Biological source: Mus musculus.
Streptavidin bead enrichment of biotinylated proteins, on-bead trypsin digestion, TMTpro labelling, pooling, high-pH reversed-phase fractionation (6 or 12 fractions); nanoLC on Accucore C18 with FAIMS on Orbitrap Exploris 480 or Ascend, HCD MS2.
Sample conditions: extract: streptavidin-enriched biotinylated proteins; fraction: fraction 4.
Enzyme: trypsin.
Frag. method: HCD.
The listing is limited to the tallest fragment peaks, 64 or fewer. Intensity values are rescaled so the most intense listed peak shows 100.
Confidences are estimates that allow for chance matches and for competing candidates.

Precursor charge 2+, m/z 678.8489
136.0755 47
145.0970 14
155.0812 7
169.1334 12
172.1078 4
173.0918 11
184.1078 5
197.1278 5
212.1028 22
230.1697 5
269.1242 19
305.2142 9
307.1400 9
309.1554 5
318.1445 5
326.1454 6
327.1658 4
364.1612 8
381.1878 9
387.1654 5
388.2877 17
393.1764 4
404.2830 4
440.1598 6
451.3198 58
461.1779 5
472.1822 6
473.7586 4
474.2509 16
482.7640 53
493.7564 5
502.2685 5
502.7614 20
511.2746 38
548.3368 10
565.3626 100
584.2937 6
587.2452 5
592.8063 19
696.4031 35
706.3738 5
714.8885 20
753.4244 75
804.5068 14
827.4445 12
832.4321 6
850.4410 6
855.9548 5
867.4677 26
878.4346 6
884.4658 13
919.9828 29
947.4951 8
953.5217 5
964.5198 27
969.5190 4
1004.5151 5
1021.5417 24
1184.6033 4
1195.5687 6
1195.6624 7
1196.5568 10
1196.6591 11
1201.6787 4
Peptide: TAYGPNGMNK(+304.21) (0.99)
Theoretical neutral mass: 1355.6828 Da | Intensity explained: 71% | Neutral mass: 1355.683 Da | Order taken from the database: T1-A2
Interpreted peaks:
- 451.32: y1
- 565.36: y2
- 696.40: y3
- 753.42: y4
- 867.47: y5
- 964.52: y6
- 482.76: y6^2
- 1021.54: y7
- 511.27: y7^2
- 1184.60: y8
- 592.81: y8^2
- 173.09: b2
- 393.18: b4
- 548.34: y2-NH3
- 850.44: y5-NH3
- 947.50: y6-NH3
- 474.25: y6-NH3^2
- 1004.52: y7-NH3
- 502.76: y7-NH3^2
- 584.29: y8-NH3^2
- 155.08: b2-H2O
- 318.14: b3-H2O
- 587.25: b6-NH3
- 145.10: a2
- 184.11: internal PN-CO
- 212.10: internal PN
- 269.12: internal GPN
- 326.15: internal GPNG
- 136.08: immonium Y
- 305.21: tag ion